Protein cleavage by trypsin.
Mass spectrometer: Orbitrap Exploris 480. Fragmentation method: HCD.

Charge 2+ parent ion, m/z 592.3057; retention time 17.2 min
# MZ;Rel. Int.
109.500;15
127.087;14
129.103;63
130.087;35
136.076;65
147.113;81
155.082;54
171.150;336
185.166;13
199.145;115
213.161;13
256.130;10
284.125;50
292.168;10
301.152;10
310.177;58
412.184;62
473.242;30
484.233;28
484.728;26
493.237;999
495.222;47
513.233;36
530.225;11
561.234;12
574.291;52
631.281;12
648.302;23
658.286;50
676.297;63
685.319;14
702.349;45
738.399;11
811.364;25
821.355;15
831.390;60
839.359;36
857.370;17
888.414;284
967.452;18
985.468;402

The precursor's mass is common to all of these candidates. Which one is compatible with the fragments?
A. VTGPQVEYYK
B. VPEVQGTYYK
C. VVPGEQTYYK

C
Matched b and y ion counts: 3 for A, 4 for B and 10 for C.

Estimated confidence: near certain
Explained peaks: y8^2+ = 493.237, y8 = 985.468, a2 = 171.150, y7 = 888.414, b2 = 199.145, y1 = 147.113, Y immonium = 136.076, internal PGEQTY = 676.297, y1-18 = 129.103, internal PGEQ = 412.184, y6 = 831.390, y2 = 310.177, internal PG = 155.082, y4 = 574.291, internal PGE = 284.125, y5 = 702.349, internal PGEQT = 513.233, y1-17 = 130.087, y3 = 473.242, y8-18^2+ = 484.233, y8-17^2+ = 484.728, y8-18 = 967.452, y5-17 = 685.319, internal PG-28 = 127.087, y2-18 = 292.168